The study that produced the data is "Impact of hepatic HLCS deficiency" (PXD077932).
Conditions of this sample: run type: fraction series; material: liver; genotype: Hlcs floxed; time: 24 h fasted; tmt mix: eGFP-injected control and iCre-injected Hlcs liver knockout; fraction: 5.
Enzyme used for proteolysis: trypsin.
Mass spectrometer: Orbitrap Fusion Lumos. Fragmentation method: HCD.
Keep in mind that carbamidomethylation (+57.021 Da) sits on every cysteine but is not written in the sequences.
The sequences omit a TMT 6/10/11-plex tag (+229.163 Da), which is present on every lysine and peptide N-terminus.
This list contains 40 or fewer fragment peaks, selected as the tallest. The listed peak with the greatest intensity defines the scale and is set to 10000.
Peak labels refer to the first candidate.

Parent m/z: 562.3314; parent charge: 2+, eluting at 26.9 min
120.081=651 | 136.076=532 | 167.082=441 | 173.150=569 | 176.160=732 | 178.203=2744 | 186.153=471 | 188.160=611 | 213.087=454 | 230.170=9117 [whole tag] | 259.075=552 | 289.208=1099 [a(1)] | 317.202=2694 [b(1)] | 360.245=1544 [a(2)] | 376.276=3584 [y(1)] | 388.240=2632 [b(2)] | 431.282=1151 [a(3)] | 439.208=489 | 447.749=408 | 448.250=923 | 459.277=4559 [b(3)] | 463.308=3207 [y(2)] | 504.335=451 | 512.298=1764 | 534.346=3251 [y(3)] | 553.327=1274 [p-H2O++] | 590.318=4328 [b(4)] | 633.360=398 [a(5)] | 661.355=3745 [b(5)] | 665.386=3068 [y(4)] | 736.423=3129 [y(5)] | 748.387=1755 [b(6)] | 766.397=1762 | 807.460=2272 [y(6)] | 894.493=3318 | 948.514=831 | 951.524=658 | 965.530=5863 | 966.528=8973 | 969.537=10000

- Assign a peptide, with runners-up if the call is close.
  {"SAAMASK": "firm"}